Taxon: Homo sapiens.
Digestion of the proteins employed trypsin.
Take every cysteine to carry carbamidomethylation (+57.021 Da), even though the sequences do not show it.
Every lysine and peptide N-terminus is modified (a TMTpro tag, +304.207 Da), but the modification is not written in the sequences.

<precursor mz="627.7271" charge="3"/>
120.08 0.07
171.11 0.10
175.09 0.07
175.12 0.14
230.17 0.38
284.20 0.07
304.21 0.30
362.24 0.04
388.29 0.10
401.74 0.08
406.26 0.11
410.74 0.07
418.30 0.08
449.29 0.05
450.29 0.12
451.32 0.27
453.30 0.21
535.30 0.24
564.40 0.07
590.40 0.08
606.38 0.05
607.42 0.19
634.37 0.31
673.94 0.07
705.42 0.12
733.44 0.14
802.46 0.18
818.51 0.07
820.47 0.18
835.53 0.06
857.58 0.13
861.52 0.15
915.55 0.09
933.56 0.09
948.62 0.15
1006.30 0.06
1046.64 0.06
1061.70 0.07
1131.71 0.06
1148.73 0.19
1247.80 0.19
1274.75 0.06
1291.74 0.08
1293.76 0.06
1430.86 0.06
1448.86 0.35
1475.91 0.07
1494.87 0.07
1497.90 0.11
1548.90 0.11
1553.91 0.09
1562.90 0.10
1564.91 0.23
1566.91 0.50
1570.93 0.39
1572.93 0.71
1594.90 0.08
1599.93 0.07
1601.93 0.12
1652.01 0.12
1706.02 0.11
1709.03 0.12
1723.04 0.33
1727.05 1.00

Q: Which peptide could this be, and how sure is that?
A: TEVVSLLLDRK
Posterior probability: 99%
Not ruled out: nothing close

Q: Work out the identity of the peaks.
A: b(3) 634.37 | y(2)(2+) 304.21 | y(1) 451.32 | b(2) 535.30 | y(2) 607.42 | y(7) 1148.73 | y(8) 1247.80 | b(5)-H2O 802.46 | b(5) 820.47 | y(5) 948.62 | b(4) 733.44 | y(3)-NH3 705.42 | b(1) 406.26 | b(6) 933.56 | b(6)-H2O 915.55 | y(2)-NH3 590.40 | y(4)-NH3 818.51 | y(6) 1061.70 | y(9)(2+) 673.94 | y(10) 1475.91 | b(7) 1046.64 | y(4) 835.53 | b(10) 1430.86 | b(9) 1274.75 | y(7)-NH3 1131.71 | a(3) 606.38

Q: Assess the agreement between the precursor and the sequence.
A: theoretical_mz=627.7270; error=+0.1 ppm.